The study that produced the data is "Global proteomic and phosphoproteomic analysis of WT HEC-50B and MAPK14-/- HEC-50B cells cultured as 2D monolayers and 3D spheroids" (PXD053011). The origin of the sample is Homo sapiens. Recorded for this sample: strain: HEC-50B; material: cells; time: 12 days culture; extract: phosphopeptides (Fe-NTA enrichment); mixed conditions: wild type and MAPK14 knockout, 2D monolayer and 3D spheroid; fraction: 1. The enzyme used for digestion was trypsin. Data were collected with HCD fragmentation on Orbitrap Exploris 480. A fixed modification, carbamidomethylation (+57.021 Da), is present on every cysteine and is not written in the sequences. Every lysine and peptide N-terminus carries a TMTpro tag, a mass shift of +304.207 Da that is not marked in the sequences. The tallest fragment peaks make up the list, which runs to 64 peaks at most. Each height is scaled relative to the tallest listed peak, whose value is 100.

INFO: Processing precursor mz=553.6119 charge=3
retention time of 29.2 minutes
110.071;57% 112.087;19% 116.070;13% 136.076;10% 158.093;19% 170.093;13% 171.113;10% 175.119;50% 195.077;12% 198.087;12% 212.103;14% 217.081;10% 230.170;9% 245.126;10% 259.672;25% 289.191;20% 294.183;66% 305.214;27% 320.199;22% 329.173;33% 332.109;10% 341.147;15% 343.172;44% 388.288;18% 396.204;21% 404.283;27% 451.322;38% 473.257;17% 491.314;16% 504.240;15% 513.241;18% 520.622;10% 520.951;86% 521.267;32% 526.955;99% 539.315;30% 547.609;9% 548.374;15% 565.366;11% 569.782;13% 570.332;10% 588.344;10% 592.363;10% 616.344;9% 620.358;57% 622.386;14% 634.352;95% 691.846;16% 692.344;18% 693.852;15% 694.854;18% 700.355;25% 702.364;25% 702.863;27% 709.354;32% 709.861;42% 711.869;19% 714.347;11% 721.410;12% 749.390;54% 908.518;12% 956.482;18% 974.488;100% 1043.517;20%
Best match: GRS(+79.97)PQDLASTSR
Estimated probability: 99%
Precursor error: +1.8 ppm | Cleavages seen: 5 of 11 | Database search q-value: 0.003 | Organism: Homo sapiens | Order not shown by the fragments: G1-R2, P4-D6, A8-S11
Fragment matches: immonium R-NH3 at 112.09; y1-NH3 at 158.09; y1 at 175.12; y2-NH3 at 245.13; b2++ at 259.67; b3-H3PO4++ at 294.18; tag ion at 305.21; PQD internal at 341.15; b3++ at 343.17; y5-NH3 at 504.24; b6++ at 513.24; prec-H3PO4+++ at 520.95; y5 at 521.27; prec-H2O+++ at 547.61; b7++ at 569.78; y6-H2O at 616.34; y6 at 634.35; y9-H2O at 956.48; y9 at 974.49; y10-H3PO4 at 1043.52